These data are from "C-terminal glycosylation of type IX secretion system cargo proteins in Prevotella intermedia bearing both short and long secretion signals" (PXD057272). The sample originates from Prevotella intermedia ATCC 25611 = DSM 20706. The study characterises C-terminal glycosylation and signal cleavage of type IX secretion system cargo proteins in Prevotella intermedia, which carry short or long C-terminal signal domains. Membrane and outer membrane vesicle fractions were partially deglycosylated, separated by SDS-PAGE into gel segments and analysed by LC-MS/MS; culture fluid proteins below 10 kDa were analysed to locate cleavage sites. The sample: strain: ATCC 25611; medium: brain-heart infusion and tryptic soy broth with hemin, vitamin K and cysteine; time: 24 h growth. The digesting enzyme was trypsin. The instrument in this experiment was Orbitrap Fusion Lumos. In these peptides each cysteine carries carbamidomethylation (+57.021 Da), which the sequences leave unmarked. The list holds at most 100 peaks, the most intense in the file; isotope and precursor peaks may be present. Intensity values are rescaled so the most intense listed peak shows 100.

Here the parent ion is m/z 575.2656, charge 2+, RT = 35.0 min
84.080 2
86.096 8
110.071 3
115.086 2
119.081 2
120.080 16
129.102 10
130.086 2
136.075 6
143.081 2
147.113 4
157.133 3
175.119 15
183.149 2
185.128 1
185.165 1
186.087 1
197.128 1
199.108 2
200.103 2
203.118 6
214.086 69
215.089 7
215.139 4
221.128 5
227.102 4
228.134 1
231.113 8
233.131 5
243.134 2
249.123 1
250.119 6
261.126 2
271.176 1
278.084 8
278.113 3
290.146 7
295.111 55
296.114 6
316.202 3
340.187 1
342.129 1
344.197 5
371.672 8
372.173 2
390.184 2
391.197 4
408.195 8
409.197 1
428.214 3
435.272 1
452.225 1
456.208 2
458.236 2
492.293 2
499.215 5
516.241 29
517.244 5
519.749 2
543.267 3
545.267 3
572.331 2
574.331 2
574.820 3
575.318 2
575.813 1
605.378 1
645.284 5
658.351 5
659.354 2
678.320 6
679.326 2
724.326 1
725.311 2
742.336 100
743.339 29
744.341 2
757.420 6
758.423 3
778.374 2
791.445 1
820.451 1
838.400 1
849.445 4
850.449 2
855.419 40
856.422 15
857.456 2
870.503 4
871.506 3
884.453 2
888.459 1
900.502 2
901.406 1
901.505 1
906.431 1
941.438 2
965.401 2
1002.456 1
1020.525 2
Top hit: FM[Oxidation]LPEPEDR
Match probability: 99%
Theoretical neutral mass: 1148.5172 Da
Bonds covered: 7 of 8
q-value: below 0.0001
Protein: Phosphoribosylformylglycinamidine synthase (purL, A0A2G8IAN7)
Protein's organism: Prevotella intermedia
Measured neutral mass: 1148.517 Da
Stretches of unproven order: P6-E7
Annotated peaks:
ion	m/z
immonium L/I	86.096
immonium F	120.080
y1	175.119
int. PE-28	199.108
int. PE	227.102
b2-64	231.113
int. M[Oxidation]L-28	233.131
int. M[Oxidation]L	261.126
y2	290.146
b2	295.111
b2 isotope	296.114
int. LPE	340.187
int. PED	342.129
b3-64	344.197
y6^2	371.672
y6^2 isotope	372.173
b3-18	390.184
b3	408.195
b3 isotope	409.197
y7^2	428.214
y4-17	499.215
y4	516.241
y4 isotope	517.244
prec-64^2	543.267
y5	645.284
y6-18	724.326
y6-17	725.311
y6	742.336
y6 isotope	743.339
y6 2nd isotope	744.341
y7-17	838.400
y7	855.419
y7 isotope	856.422
y8	1002.456
Probable co-eluting peptide: NYLVLSGPER (2+), giving b2 278.113, b3 391.197, y4 458.236, y5 545.267, y6 658.351, y7 757.420, y8 870.503